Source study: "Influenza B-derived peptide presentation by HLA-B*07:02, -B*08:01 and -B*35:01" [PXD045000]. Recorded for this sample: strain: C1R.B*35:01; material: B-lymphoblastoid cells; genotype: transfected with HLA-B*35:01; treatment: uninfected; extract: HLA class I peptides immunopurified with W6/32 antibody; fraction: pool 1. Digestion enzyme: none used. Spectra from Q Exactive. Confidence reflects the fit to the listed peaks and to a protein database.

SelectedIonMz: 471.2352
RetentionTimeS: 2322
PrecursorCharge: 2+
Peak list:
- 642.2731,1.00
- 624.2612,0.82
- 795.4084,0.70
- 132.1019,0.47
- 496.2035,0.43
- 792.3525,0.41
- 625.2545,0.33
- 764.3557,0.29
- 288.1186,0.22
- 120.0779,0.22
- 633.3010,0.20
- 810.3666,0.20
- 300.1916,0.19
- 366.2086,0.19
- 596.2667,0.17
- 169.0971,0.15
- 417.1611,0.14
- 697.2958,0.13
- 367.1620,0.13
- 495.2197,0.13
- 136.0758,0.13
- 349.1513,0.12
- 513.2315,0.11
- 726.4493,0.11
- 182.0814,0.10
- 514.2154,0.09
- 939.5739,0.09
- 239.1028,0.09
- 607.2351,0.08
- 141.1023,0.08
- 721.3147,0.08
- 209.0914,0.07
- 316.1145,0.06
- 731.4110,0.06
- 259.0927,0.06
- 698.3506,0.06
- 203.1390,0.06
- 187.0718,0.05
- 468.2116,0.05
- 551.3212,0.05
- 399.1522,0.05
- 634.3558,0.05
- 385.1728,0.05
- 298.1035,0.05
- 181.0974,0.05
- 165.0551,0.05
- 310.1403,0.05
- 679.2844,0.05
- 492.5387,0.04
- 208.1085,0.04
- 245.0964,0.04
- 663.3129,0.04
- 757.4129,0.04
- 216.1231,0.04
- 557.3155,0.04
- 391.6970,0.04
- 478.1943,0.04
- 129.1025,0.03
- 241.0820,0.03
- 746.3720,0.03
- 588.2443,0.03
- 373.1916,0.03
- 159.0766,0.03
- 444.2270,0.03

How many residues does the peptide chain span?
The peptide is 9 residues long.

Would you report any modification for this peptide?
No, there is none to report.

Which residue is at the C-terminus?
The residue is leucine or isoleucine (L/I).

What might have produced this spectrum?
QPTGEEPAL
Assignment confidence: 0.99

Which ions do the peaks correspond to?
mz,ion
132.10,y1
203.14,y2
300.19,y3
513.23,b5
642.27,b6
810.37,b8
208.11,b2-H2O
209.09,b2-NH3
310.14,b3-NH3
367.16,b4-NH3
495.22,b5-H2O
496.20,b5-NH3
624.26,b6-H2O
721.31,b7-H2O
792.35,b8-H2O
141.10,internal PA-CO
159.08,internal TG
169.10,internal PA
187.07,internal GE
241.08,internal EE-H2O
259.09,internal EE
288.12,internal TGE
298.10,internal GEE-H2O
316.11,internal GEE
385.17,internal PTGE
417.16,internal TGEE
514.22,internal PTGEE

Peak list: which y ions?
y1, y2 and y3.

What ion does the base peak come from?
The ion b6 gives the peak at m/z 642.2731; it corresponds to the first 6 residues (QPTGEE), charge 1+.

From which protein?
Polycomb group RING finger protein 1 (PCGF1, Q9BSM1), residues 137 to 145.